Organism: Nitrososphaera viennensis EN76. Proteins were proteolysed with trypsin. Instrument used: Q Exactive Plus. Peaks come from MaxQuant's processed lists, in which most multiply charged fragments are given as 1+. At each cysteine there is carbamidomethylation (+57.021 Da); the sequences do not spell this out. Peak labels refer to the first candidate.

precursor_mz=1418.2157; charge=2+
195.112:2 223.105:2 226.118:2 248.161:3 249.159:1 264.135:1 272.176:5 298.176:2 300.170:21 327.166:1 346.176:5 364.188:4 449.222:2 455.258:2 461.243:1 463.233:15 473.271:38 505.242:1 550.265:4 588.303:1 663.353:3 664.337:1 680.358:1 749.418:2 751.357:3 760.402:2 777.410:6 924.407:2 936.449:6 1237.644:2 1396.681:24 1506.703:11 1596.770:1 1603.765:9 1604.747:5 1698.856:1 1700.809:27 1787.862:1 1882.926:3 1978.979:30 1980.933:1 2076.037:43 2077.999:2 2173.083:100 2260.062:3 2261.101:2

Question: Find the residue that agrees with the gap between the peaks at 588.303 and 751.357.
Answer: A residue mass of 163.063, that of tyrosine (Y), matches the observed gap of 163.054.

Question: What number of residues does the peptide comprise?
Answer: Peptide length = 25 residues.

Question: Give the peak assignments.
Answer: {"y2": 248.161, "y4": 473.271, "y5": 588.303, "y6": 751.357, "y8": 936.449, "y12": 1396.681, "y14": 1596.770, "y18": 1978.979, "y19": 2076.037, "y20": 2173.083, "b2": 300.170, "b3": 463.233, "b5": 663.353, "b6": 760.402, "y4-H2O": 455.258, "a2": 272.176, "PP internal": 195.112, "PQ internal": 226.118, "ISP internal": 298.176, "PQT internal": 327.166, "YIS-H2O internal": 346.176, "YIS internal": 364.188, "YISP internal": 461.243, "WYIS internal": 550.265}

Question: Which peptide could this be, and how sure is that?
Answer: LWYISPPPPSTSLPSYLGQYDPQTK, 98%

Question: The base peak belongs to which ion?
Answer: m/z 2173.083 represents y20, namely the last 20 residues (PPPPSTSLPSYLGQYDPQTK), charge 1+.